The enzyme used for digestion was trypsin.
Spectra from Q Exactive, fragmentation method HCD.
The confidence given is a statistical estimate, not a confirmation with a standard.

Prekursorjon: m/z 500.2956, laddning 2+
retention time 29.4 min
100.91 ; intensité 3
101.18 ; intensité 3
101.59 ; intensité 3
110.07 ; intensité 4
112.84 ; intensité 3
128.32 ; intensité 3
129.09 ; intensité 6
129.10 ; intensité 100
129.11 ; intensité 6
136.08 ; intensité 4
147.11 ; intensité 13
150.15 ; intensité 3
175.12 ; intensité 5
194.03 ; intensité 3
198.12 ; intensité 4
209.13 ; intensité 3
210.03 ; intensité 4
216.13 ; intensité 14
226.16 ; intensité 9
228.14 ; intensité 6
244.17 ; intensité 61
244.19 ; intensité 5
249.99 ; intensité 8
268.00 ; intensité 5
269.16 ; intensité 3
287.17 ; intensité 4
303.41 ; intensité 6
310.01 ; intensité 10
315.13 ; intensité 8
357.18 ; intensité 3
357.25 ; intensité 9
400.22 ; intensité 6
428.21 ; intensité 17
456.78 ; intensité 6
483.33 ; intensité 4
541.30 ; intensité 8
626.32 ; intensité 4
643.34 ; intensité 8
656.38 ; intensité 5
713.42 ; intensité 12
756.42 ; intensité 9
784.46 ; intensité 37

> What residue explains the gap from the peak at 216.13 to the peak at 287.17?
The separation is 71.04, consistent with alanine (A) at residue mass 71.04.

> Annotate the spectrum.
147.11 (y1) | 244.17 (y2) | 357.25 (y3) | 713.42 (y6) | 784.46 (y7) | 456.78 (y8++) | 216.13 (b2) | 287.17 (b3) | 643.34 (b6) | 756.42 (b7) | 129.10 (y1-H2O) | 226.16 (y2-H2O) | 198.12 (b2-H2O) | 269.16 (b3-H2O) | 626.32 (b6-NH3) | 228.14 (NI internal) | 315.13 (AEN internal) | 428.21 (AENI internal)

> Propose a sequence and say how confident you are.
SKAENILPK (99%)

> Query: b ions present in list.
b2, b3, b6 and b7.